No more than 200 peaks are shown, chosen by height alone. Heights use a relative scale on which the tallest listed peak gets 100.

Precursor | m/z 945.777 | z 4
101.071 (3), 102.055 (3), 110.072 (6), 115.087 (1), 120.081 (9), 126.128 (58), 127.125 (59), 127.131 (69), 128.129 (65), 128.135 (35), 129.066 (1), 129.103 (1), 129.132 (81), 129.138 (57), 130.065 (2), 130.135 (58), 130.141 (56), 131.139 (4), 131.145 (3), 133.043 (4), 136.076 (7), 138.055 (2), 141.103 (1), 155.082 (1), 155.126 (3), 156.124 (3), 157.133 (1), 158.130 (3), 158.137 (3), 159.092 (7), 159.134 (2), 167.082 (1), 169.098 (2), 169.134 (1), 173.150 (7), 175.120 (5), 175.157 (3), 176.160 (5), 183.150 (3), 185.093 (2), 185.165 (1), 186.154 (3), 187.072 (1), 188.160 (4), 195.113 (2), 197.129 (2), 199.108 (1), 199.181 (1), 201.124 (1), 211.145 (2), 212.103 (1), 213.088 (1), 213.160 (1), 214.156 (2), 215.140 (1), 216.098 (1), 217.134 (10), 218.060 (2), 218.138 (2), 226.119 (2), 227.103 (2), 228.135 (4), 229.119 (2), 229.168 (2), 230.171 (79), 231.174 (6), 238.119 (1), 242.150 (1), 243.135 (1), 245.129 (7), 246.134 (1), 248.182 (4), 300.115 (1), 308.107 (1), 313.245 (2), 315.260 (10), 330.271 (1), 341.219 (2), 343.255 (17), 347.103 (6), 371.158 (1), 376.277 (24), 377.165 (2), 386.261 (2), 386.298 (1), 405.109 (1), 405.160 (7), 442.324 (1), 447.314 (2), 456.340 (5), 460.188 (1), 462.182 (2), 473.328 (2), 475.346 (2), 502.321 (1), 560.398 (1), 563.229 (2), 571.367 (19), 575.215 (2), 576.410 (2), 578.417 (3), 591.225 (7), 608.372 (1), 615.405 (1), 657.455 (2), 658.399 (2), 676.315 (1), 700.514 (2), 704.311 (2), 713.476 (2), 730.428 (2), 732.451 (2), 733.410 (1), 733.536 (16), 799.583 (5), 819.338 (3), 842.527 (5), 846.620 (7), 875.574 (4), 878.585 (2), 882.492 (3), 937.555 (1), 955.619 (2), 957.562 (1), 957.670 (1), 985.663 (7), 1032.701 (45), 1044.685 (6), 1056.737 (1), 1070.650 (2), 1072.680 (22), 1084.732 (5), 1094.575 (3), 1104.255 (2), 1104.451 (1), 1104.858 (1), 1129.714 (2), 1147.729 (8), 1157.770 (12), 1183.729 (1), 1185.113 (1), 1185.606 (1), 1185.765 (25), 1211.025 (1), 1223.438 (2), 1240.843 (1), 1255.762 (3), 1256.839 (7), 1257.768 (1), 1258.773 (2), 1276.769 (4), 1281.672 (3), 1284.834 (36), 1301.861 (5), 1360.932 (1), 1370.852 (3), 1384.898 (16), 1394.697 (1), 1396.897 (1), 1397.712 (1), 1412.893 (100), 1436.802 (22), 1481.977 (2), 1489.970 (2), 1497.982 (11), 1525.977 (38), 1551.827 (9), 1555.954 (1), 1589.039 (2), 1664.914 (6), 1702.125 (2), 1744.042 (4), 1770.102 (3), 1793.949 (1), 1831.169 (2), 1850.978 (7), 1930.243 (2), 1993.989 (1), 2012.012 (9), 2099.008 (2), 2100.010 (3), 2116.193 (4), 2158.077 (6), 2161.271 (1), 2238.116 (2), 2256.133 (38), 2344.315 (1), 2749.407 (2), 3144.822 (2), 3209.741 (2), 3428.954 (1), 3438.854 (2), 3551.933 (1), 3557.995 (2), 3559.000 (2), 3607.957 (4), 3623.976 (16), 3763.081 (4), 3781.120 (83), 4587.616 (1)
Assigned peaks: 376.277 [y1 +K(+229.16)], 733.536 [y2 +K(+229.16)], 846.620 [y3 +I], 1032.701 [y4 +W], 1147.729 [y5 +D], 1276.769 [y6 +E], 1436.802 [y7 +C(+57.02)], 1551.827 [y8 +D], 1664.914 [y9 +I], 1793.949 [y10 +E], 1850.978 [y11 +G], 2158.077 [y13 +FC(+57.02)], 3209.741 [y21], 343.255 [b1 +(+229.16)-I], 456.340 [b2 +L], 571.367 [b3 +D], 658.399 [b4 +S], 1072.680 [b6 +GK(+229.16)], 1185.765 [b7 +I], 1284.834 [b8 +V], 1412.893 [b9 +Q], 1525.977 [b10 +I], 1770.102 [b12 +PF], 2116.193 [b15 +C(+57.02)GE], 2344.315 [b17 +ID], 1129.714 [y5-H2O], 1993.989 [y12-NH3], 2238.116 [y14-NH3], 315.260 [a1], 1044.685 [a6], 1157.770 [a7], 1256.839 [a8], 1384.898 [a9], 1497.982 [a10], 183.150 [int IP-CO], 185.165 [int IV-CO], 187.072 [int GE], 201.124 [int LD-CO], 211.145 [int IP], 213.160 [int IV], 214.156 [int QI-CO], 215.140 [int EI-CO], 217.134 [int PF-CO], 218.060 [int C(+57.02)G], 228.135 [int VQ], 229.119 [int LD], 242.150 [int QI], 243.135 [int EI], 245.129 [int PF], 308.107 [int FC(+57.02)], 341.219 [int IVQ], 347.103 [int C(+57.02)GE], 405.109 [int DC(+57.02)E], 405.160 [int PFC(+57.02)], 460.188 [int C(+57.02)GEI], 462.182 [int PFC(+57.02)G], 502.321 [int SGK(+229.16)], 591.225 [int PFC(+57.02)GE], 615.405 [int SGK(+229.16)I], 704.311 [int PFC(+57.02)GEI], 101.071 [Imm-Q], 102.055 [Imm-E], 120.081 [Imm-F], 133.043 [Imm-C(cam)], 159.092 [Imm-W], 230.171 [whole tag], 126.128 [reporter ion], 127.125 [reporter ion], 127.131 [reporter ion], 128.129 [reporter ion], 128.135 [reporter ion], 129.132 [reporter ion], 129.138 [reporter ion], 130.135 [reporter ion], 130.141 [reporter ion], 131.139 [reporter ion], 131.145 [reporter ion], 218.138 [int PF-CO iso1], 231.174 [whole tag iso1], 246.134 [int PF iso1]
Peptide matches: {"(+229.16)-ILDSGK(+229.16)IVQIPFC(+57.02)GEIDC(+57.02)EDWIK(+229.16)K(+229.16)": 0.99}
Modifications: a TMT 6/10/11-plex tag on the N-terminus, a TMT 6/10/11-plex tag on K6, carbamidomethylation on C13, carbamidomethylation on C18, a TMT 6/10/11-plex tag on K23 and a TMT 6/10/11-plex tag on K24; Molecular formula: C160[13C]16H283N35[15N]4O47S2; Calculated monoisotopic mass: 3779.0813 Da; Explained intensity: 75%; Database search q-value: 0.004; Species: Homo sapiens; Order taken from the database: G5-K6

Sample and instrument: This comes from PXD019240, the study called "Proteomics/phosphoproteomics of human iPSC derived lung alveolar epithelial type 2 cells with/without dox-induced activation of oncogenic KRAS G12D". Taxon: Homo sapiens. Cleaved with trypsin. Measured on Q Exactive HF-X. Fragment m/z values are singly charged equivalents where a charge could be assigned, and as recorded otherwise.